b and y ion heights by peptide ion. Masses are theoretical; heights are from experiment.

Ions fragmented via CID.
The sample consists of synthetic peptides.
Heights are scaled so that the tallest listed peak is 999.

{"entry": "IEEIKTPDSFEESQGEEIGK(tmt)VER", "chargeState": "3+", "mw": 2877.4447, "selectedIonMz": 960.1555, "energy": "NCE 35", "peakList": {"304.16": [10, "y2"], "372.18": [10, "b3"], "380.75": [10, "y4++"], "403.23": [40, "y3"], "409.26": [20, "y5++"], "463.75": [20, "b8++"], "465.80": [120, "y6++"], "507.26": [20, "b9++"], "530.32": [150, "y7++"], "580.80": [10, "b10++"], "594.84": [30, "y8++"], "613.36": [20, "b5"], "623.35": [90, "y9++"], "645.32": [30, "b11++"], "687.38": [150, "y10++"], "709.84": [20, "b12++"], "714.40": [819, "b6"], "730.90": [270, "y11++"], "753.35": [30, "b13++"], "760.49": [50, "y4"], "795.42": [310, "y12++"], "811.46": [20, "b7"], "817.51": [220, "y5"], "845.89": [100, "b15++"], "859.94": [80, "y13++"], "910.42": [70, "b16++"], "926.48": [569, "b8"], "930.59": [130, "y6"], "933.48": [220, "y14++"], "976.99": [999, "y15++"], "1013.51": [70, "b9"], "1031.48": [30, "b18++"], "1034.51": [70, "y16++"], "1059.64": [120, "y7"], "1083.03": [969, "y17++"], "1133.56": [30, "y18++"], "1160.58": [100, "b10"], "1188.68": [60, "y8"], "1238.62": [100, "b20++"], "1245.70": [180, "y9"], "1254.15": [20, "y20++"], "1288.15": [40, "b21++"], "1289.63": [150, "b11"], "1318.67": [20, "y21++"], "1352.67": [380, "b22++"], "1373.76": [30, "y10"], "1418.67": [110, "b12"], "1460.79": [70, "y11"], "1505.70": [30, "b13"], "1589.83": [40, "y12"], "1633.76": [20, "b14"], "1690.78": [20, "b15"], "1718.88": [30, "y13"], "1819.82": [30, "b16"], "1948.87": [30, "b17"], "1952.98": [10, "y15"]}}

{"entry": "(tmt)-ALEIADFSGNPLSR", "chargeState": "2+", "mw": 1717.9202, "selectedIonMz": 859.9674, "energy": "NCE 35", "peakList": {"301.21": [130, "b1"], "414.29": [150, "b2"], "472.29": [100, "y4"], "543.33": [490, "b3"], "586.33": [30, "y5"], "643.35": [70, "y6"], "656.42": [250, "b4"], "727.46": [170, "b5"], "730.38": [120, "y7"], "842.48": [859, "b6"], "877.45": [999, "y8"], "989.55": [100, "b7"], "992.48": [180, "y9"], "1063.52": [320, "y10"], "1076.58": [50, "b8"], "1133.60": [50, "b9"], "1176.60": [300, "y11"], "1247.65": [220, "b10"], "1305.64": [180, "y12"], "1418.73": [170, "y13"], "1457.78": [30, "b12"], "1544.82": [50, "b13"]}}

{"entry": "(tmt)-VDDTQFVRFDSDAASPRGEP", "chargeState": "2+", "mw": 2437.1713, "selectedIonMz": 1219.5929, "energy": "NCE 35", "peakList": {"444.27": [50, "b2"], "458.24": [40, "y4"], "555.29": [50, "y5"], "559.29": [200, "b3"], "624.78": [20, "y12++"], "642.32": [30, "y6"], "660.34": [40, "b4"], "713.36": [20, "y7"], "770.39": [20, "b11++"], "784.39": [999, "y8"], "788.40": [30, "b5"], "825.90": [10, "y15++"], "827.90": [40, "b12++"], "889.93": [110, "y16++"], "899.42": [40, "y9"], "935.47": [50, "b6"], "940.45": [919, "y17++"], "986.45": [659, "y10"], "997.96": [589, "y18++"], "1034.54": [30, "b7"], "1055.48": [40, "y19++"], "1069.03": [70, "b17++"], "1097.54": [120, "b18++"], "1101.48": [50, "y11"], "1162.06": [719, "b19++"], "1190.64": [60, "b8"], "1248.55": [30, "y12"], "1337.71": [40, "b9"], "1452.73": [569, "b10"], "1503.72": [10, "y14"], "1539.76": [20, "b11"], "1650.79": [20, "y15"], "1654.79": [579, "b12"], "1796.87": [30, "b14"], "1879.89": [80, "y17"], "1883.90": [10, "b15"], "1994.92": [30, "y18"]}}

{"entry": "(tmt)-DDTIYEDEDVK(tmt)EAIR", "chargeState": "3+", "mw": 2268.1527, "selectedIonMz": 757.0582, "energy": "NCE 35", "peakList": {"345.20": [60, "b1"], "359.24": [130, "y3"], "423.27": [30, "y5++"], "460.22": [220, "b2"], "472.81": [749, "y6++"], "488.28": [30, "y4"], "530.32": [200, "y7++"], "561.27": [90, "b3"], "594.84": [999, "y8++"], "652.36": [250, "y9++"], "674.36": [150, "b4"], "716.88": [30, "y10++"], "798.41": [40, "y11++"], "837.42": [80, "b5"], "845.54": [20, "y5"], "854.95": [80, "y12++"], "891.45": [90, "b11++"], "905.48": [420, "y13++"], "944.61": [30, "y6"], "955.97": [300, "b12++"], "962.99": [110, "y14++"], "966.46": [110, "b6"], "991.49": [220, "b13++"], "1048.03": [200, "b14++"], "1059.64": [90, "y7"], "1081.49": [390, "b7"], "1210.53": [60, "b8"], "1303.71": [10, "y9"], "1325.56": [210, "b9"]}}

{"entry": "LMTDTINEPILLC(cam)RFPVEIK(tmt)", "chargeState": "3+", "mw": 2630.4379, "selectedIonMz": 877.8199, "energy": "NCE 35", "peakList": {"359.24": [10, "y4++"], "376.28": [110, "y1"], "407.77": [30, "y5++"], "461.21": [20, "b4"], "481.30": [70, "y6++"], "489.36": [60, "y2"], "559.35": [60, "y7++"], "562.25": [50, "b5"], "618.40": [70, "y3"], "639.37": [290, "y8++"], "675.34": [60, "b6"], "695.91": [180, "y9++"], "717.47": [40, "y4"], "752.45": [210, "y10++"], "789.38": [70, "b7"], "808.99": [100, "y11++"], "814.52": [240, "y5"], "835.93": [270, "b14++"], "857.52": [999, "y12++"], "909.47": [30, "b15++"], "918.42": [50, "b8"], "922.04": [250, "y13++"], "957.99": [100, "b16++"], "961.59": [50, "y6"], "979.06": [919, "y14++"], "1007.53": [60, "b17++"], "1015.48": [110, "b9"], "1035.60": [250, "y15++"], "1072.05": [50, "b18++"], "1086.13": [90, "y16++"], "1128.56": [80, "b10"], "1143.64": [140, "y17++"], "1194.16": [140, "y18++"], "1241.64": [20, "b11"], "1259.68": [10, "y19++"], "1354.73": [30, "b12"]}}